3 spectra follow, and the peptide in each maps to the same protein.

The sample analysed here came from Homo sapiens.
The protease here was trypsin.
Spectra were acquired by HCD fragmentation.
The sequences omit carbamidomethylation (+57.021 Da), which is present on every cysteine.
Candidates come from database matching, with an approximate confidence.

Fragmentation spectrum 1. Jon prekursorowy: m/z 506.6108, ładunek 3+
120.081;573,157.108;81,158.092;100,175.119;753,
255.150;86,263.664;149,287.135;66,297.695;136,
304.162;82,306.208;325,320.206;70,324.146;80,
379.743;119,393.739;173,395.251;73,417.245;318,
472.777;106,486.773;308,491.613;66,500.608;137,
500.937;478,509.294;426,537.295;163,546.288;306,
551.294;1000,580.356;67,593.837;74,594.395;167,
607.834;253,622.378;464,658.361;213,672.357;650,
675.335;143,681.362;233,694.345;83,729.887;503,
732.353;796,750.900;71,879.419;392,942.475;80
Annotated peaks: 175.119 -> y1, 304.162 -> y2, 417.245 -> y3, 546.288 -> y4, 675.335 -> y5, 732.353 -> y6, 879.419 -> y7, 681.362 -> y11^2, 157.108 -> b2^2, 263.664 -> b4^2, 320.206 -> b5^2, 393.739 -> b6^2, 486.773 -> b8^2, 551.294 -> b9^2, 607.834 -> b10^2, 672.357 -> b11^2, 158.092 -> y1-NH3, 287.135 -> y2-NH3, 395.251 -> b3-NH3, 509.294 -> b4-NH3, 255.150 -> b4-NH3^2, 622.378 -> b5-NH3, 500.608 -> parent-H2O^3, 500.937 -> parent-NH3^3, 120.081 -> imm F
Proposed sequence: RRVNIFGEELER 0.99

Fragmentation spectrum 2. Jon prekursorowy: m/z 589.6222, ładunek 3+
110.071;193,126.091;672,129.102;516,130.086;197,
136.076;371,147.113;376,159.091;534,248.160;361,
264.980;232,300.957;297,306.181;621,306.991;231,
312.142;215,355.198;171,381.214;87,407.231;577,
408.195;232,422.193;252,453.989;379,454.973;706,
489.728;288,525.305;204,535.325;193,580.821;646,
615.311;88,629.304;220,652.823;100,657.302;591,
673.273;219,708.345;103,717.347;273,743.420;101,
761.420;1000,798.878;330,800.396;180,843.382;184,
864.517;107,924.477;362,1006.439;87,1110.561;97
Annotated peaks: 147.113 -> y1, 407.231 -> y3, 535.325 -> y4, 761.420 -> y6, 381.214 -> y6^2, 924.477 -> y7, 1110.561 -> y8, 652.823 -> y10^2, 717.347 -> y11^2, 798.878 -> y12^2, 657.302 -> b5, 843.382 -> b6, 422.193 -> b6^2, 1006.439 -> b7, 129.102 -> y1-H2O, 130.086 -> y1-NH3, 615.311 -> y9-H2O^2, 708.345 -> y11-H2O^2, 306.181 -> a2, 629.304 -> a5, 355.198 -> int. PEK, 110.071 -> imm H, 136.076 -> imm Y, 159.091 -> imm W
Proposed sequence: (ac)-KYEGHWYPEKPYK 0.99

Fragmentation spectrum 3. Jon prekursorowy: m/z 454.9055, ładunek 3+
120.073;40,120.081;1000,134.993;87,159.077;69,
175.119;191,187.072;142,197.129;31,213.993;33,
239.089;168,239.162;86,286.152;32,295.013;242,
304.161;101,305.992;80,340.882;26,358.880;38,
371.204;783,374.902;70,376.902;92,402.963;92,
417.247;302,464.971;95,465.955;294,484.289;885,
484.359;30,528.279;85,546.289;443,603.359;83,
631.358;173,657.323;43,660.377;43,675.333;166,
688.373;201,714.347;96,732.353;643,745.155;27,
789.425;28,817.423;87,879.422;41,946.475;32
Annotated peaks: 175.119 -> y1, 304.161 -> y2, 417.247 -> y3, 546.289 -> y4, 675.333 -> y5, 732.353 -> y6, 879.422 -> y7, 371.204 -> b3, 484.289 -> b4, 631.358 -> b5, 688.373 -> b6, 817.423 -> b7, 286.152 -> y2-H2O, 528.279 -> y4-H2O, 657.323 -> y5-H2O, 714.347 -> y6-H2O, 120.081 -> b2-NH3^2, 603.359 -> a5, 789.425 -> a7, 159.077 -> int. GE-CO, 187.072 -> int. GE
Proposed sequence: RVN(deam)IFGEELER 0.99

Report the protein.
Protein Tob1 (TOB1, P50616).

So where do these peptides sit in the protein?
RRVNIFGEELER (23-34), RVNIFGEELER (24-34), KYEGHWYPEKPYK (39-51).

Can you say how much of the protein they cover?
Residue count: 25 covered of 345 total (7%).